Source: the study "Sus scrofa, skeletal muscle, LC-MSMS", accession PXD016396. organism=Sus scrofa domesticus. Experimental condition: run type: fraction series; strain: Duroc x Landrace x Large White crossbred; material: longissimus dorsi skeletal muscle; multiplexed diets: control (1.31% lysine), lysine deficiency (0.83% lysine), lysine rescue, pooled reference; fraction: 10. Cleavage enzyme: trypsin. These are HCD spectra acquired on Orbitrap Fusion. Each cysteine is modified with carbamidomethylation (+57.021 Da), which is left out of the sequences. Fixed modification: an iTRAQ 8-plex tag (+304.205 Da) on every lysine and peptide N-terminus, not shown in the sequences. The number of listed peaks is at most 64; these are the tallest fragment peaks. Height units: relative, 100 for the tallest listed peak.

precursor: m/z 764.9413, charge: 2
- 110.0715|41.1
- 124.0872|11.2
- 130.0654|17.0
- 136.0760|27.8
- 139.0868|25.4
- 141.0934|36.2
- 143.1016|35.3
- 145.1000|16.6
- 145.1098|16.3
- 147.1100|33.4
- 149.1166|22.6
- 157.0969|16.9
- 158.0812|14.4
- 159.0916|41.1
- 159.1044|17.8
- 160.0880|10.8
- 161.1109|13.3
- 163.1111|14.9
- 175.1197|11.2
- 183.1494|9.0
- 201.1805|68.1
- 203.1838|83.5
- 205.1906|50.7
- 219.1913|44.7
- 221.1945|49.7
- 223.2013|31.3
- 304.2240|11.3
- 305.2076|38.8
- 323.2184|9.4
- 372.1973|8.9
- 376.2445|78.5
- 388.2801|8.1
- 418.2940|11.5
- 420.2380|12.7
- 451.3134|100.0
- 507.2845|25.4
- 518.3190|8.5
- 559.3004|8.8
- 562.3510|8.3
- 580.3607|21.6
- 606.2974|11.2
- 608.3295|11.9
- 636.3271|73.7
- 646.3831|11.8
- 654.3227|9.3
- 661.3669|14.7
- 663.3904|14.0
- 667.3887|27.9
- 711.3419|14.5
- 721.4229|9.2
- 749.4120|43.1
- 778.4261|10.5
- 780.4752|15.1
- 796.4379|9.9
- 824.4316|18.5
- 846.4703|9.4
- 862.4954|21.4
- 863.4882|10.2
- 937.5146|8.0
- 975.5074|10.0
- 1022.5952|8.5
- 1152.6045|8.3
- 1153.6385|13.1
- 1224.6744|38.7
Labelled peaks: y1 +K 451.3134, y2 +E 580.3607, y3 +S 667.3887, y4 +I 780.4752, y6 +EI 1022.5952, y7 +M 1153.6385, b1 +A 376.2445, b2 +M 507.2845, b3 +E 636.3271, b4 +I 749.4120, b5 +I 862.4954, y2-H2O 562.3510, a3 608.3295
Proposed peptide: AMEIISEK (0.99)
Calculated mass: 1527.8792 Da | Intensity explained: 29% | Cleavages seen: 7 of 7 | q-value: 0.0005 | Residues the ladder does not order: none